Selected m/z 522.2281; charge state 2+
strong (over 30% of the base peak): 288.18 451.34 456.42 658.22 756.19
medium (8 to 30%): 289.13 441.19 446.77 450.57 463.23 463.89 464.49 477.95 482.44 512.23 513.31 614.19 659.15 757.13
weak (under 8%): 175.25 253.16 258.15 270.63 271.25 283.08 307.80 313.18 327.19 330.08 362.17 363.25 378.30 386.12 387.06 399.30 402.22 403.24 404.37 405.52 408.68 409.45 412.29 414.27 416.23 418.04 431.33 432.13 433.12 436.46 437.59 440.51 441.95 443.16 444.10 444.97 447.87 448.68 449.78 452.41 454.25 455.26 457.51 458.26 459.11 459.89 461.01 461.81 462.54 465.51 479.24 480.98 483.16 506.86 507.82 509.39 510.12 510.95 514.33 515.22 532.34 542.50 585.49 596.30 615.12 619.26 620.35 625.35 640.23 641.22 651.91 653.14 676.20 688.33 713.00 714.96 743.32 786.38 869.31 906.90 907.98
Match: RTS(ph)SEDLR
Confidence in the match: highly likely
Alternatives: RTSS(ph)EDLR, less likely
Mods: phosphorylation on S3
Share of listed intensity explained: 38%
Protein match: SLAIN motif-containing protein 2 (Slain2, Q8CI08)
Residues: 85-92
Organism: Mus musculus
Order not shown by the fragments: R1-T2
Fragment ions, taking the likeliest candidate: y1+ = 175.25, b2+ = 258.15, y2+ = 288.18, b3-H3PO4+ = 327.19, y3+ = 403.24, b4-H3PO4+ = 414.27, b4+ = 512.23, precursor-H2O++ = 513.31, y4-NH3+ = 515.22, y5+ = 619.26, b6-H3PO4+ = 658.22, b6-H3PO4+ isotope = 659.15, y6-H3PO4+ = 688.33, b6+ = 756.19, b6+ isotope = 757.13

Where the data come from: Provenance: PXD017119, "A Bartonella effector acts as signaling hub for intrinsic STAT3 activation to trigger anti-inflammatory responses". Biological source: Mus musculus. Mouse dendritic-like JAWS II cells were induced to express GFP-fused Bartonella henselae effector BepD constructs. Phosphoproteomics was used to identify signaling changes, including STAT3 stimulation. Conditions of this sample: strain: JAWS II; extract: TiO2 phosphopeptide enrichment. Acquired on LTQ Orbitrap Elite. Low-resolution MS/MS; allow 0.5 m/z on fragment masses.